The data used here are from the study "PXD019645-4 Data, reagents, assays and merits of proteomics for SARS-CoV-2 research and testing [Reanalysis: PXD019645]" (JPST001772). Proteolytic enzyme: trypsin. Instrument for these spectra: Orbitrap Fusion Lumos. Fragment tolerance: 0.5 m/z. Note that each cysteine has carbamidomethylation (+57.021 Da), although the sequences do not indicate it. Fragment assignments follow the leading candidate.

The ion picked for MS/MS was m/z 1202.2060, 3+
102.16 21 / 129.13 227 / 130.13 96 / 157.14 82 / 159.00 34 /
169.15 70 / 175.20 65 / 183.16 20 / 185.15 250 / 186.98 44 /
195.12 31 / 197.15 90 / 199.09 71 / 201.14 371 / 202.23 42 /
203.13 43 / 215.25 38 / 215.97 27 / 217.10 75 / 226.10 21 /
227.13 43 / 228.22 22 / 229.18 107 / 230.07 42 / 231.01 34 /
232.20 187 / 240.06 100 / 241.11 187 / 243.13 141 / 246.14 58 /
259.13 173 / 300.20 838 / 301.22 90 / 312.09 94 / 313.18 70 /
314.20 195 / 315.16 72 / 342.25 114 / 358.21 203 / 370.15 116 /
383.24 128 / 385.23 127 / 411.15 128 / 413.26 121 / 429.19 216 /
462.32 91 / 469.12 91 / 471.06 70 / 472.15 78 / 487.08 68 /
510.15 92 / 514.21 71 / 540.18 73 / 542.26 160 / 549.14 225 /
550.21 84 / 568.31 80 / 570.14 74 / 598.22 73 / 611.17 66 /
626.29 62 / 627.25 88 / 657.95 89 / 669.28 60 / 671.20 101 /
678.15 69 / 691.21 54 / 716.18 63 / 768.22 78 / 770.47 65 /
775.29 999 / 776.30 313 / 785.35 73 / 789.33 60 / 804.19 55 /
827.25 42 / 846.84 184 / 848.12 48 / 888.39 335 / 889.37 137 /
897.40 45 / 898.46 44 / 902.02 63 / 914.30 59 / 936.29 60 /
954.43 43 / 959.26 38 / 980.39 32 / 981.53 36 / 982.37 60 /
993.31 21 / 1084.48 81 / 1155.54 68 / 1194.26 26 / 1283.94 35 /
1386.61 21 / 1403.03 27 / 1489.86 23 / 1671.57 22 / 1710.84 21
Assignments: 175.20 y_1+ +R, 232.20 y_2+ +G, 462.32 y_4+ +TE, 549.14 y_5+ +S, 775.29 y_7+ +PE, 888.39 y_8+ +L, 1084.48 y_10+ +PV, 1155.54 y_11+ +A, 1403.03 y_25++, 1710.84 y_30++, 185.15 b_2+ +LA, 300.20 b_3+ +D, 413.26 b_4+ +L, 542.26 b_5+ +E, 671.20 b_6+ +E, 1386.61 b_12-H2O+, 385.23 a_4+, 157.14 a_2+ or y_1-H2O+, 159.00 immonium W, 550.21 y_5+ isotope, 776.30 y_7+ isotope, 889.37 y_8+ isotope
Putative peptide: LADLEEESESWDNSEAEEEEKAPVLPESTEGR, probability 99%
Mods: none
Calculated mass: 3603.5860 Da
Precursor error: +2.8 ppm
Backbone bonds with an ion: 14 of 31
Residues the ladder does not order: L1-A2, S8-K21, P23-V24, P26-E27, T29-E30